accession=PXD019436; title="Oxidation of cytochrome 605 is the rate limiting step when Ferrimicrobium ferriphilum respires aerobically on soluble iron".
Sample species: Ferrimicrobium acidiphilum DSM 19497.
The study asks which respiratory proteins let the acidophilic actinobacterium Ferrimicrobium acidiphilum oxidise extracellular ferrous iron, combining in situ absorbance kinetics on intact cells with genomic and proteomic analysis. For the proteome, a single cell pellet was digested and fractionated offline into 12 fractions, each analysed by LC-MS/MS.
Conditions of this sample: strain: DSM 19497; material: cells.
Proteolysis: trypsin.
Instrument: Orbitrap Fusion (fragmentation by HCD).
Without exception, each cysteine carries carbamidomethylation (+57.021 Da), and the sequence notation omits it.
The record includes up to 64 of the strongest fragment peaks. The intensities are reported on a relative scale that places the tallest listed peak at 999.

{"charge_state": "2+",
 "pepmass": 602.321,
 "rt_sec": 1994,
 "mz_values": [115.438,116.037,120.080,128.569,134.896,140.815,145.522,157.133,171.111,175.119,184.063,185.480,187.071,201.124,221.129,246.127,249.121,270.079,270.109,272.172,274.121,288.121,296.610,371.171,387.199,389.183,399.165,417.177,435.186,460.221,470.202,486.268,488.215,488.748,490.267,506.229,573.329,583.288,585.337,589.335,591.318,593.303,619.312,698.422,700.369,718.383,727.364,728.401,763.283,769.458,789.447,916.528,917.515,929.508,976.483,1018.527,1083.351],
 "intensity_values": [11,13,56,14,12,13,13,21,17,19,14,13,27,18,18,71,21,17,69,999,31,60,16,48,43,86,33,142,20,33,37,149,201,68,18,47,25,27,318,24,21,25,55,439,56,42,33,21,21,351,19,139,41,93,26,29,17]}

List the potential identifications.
{"EGTFALVVDPR": "firm"}

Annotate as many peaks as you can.
immonium F: 120.08
y1: 175.12
b2: 187.07
b3-H2O: 270.11
y2: 272.17
b3: 288.12
y3: 387.20
b4-H2O: 417.18
b4: 435.19
y4: 486.27
b5-H2O: 488.22
b5: 506.23
y5: 585.34
a6: 591.32
b6: 619.31
y6: 698.42
b7-H2O: 700.37
b7: 718.38
y7: 769.46
y8: 916.53

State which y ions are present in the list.
y1, y2, y3, y4, y5, y6, y7 and y8.

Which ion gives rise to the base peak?
m/z 272.172 is due to y2, that is, the last 2 residues (PR), charge 1+.